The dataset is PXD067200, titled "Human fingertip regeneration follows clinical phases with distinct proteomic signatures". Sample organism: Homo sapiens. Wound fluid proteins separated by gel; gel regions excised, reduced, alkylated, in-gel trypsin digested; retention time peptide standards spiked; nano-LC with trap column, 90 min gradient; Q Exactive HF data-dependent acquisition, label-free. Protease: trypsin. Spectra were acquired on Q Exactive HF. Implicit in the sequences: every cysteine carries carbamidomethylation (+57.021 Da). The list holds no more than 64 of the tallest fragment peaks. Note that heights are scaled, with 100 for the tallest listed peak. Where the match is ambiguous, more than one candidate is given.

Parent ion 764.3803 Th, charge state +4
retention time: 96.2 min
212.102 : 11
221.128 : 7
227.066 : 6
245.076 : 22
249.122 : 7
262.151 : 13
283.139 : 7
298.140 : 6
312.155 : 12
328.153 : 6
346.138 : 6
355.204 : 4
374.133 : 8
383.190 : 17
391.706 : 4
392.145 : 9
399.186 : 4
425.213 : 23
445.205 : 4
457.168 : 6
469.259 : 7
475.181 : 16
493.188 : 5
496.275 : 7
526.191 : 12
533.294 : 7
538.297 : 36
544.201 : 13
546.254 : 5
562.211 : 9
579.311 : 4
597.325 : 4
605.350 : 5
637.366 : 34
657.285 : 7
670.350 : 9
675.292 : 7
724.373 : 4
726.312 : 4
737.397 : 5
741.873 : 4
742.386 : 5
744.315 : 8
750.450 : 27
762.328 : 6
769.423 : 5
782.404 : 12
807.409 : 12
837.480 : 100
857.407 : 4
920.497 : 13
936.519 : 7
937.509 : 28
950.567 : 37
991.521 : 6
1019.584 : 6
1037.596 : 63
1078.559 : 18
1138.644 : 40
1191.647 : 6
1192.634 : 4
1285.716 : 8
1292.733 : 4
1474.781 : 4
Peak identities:
m/z 355.204: y3 +AHK
m/z 605.350: y5 +LH
m/z 807.409: y7 +SD
m/z 920.497: y8 +L
m/z 991.521: y9 +A
m/z 496.275: y9²⁺
m/z 1078.559: y10 +S
m/z 1191.647: y11 +L
m/z 737.397: y14²⁺ +PNA
m/z 328.153: b3 +(ac)-VAD
m/z 399.186: b4 +A
Top candidate: (ac)-VADALTNAVAHVDDM(ox)PNALSALSDLHAHK
P(correct): 0.30